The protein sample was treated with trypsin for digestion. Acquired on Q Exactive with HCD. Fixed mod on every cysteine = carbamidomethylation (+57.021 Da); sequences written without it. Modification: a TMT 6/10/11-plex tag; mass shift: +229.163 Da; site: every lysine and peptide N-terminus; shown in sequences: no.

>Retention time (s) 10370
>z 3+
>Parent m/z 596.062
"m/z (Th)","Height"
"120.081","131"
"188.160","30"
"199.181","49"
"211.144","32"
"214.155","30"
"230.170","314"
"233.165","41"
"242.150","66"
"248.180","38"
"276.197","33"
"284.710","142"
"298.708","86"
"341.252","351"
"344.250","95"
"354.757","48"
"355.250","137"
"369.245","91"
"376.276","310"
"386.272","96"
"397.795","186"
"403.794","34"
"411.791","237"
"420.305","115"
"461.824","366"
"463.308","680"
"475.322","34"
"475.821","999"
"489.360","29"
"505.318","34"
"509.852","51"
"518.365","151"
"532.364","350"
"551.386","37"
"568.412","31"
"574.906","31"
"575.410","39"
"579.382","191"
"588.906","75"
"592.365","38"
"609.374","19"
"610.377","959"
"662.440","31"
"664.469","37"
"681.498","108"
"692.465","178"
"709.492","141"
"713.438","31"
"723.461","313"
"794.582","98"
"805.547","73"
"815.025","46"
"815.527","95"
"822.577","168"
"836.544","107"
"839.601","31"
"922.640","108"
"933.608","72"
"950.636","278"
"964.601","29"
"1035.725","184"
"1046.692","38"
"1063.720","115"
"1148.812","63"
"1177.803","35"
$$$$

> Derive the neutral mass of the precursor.
1785.164 Da, obtained as 3 × (m/z − 1.00728).

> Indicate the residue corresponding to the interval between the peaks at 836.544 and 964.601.
Between the peaks lies a gap of 128.057, matching glutamine (Q), for which the residue mass is 128.059.

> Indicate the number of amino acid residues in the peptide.
11 residues in total.

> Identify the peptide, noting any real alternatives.
RPLILQLIFSK
How sure: very high, 99%
Other candidates: none found

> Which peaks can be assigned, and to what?
376.276: y1 +K, 463.308: y2 +S, 610.377: y3 +F, 723.461: y4 +I, 836.544: y5 +L, 964.601: y6 +Q, 386.272: b1 +R, 298.708: b3^2+ +PL, 709.492: b4 +I, 355.250: b4^2+, 822.577: b5 +L, 411.791: b5^2+, 950.636: b6 +Q, 475.821: b6^2+, 1063.720: b7 +L, 532.364: b7^2+, 588.906: b8^2+ +I, 662.440: b9^2+ +F, 592.365: y3-H2O, 579.382: b3-NH3, 692.465: b4-NH3, 805.547: b5-NH3, 933.608: b6-NH3, 1046.692: b7-NH3, 568.412: a3, 681.498: a4, 794.582: a5, 922.640: a6, 1035.725: a7, 211.144: internal PL, 214.155: internal LQ-CO, 242.150: internal LQ, 120.081: F immonium, 230.170: tag ion

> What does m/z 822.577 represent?
For m/z 822.577, the assignment is b5: the first 5 residues (RPLIL), charge 1+.

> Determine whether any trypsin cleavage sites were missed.
Missed sites: 0.

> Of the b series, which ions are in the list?
b1, b3, b4, b5, b6, b7, b8 and b9.

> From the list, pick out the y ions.
y1, y2, y3, y4, y5 and y6.